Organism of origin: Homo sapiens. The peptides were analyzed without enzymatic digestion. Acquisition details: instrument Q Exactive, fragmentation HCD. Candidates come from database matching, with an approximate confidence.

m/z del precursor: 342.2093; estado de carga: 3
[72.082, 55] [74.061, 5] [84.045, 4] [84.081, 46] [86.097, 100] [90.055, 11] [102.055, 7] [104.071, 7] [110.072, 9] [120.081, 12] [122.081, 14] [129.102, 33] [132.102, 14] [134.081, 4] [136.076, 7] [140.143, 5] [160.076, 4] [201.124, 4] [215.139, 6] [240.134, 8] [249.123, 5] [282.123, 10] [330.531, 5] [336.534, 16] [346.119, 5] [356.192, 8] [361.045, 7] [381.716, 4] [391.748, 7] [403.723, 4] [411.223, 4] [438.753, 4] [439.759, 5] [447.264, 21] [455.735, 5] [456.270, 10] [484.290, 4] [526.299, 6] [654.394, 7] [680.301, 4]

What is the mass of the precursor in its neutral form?
Computed: 1023.606 Da. Method: (m/z − 1.00728) × 3.

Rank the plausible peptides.
KELGIKHSL
Match probability: 85%
Close rivals: KEAVIKHSL [10%]
The fragments do not clearly separate these candidates.

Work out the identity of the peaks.
84.045 immonium E-H2O, 84.081 immonium K-NH3, 86.097 immonium L/I, 102.055 immonium E, 110.072 immonium H, 132.102 y1, 201.124 y2-H2O, 240.134 b2-H2O, 336.534 prec-NH3(3+), 356.192 y3, 411.223 b4-NH3, 438.753 b8-NH3(2+), 439.759 y8-H2O(2+), 447.264 b8(2+), 484.290 y4, 654.394 y6

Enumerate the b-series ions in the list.
b8.

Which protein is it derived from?
Liprin-beta-1 (PPFIBP1, Q86W92), residues 688 to 696.

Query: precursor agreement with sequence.
The theoretical m/z is 342.2098, which gives an error of -1.6 ppm.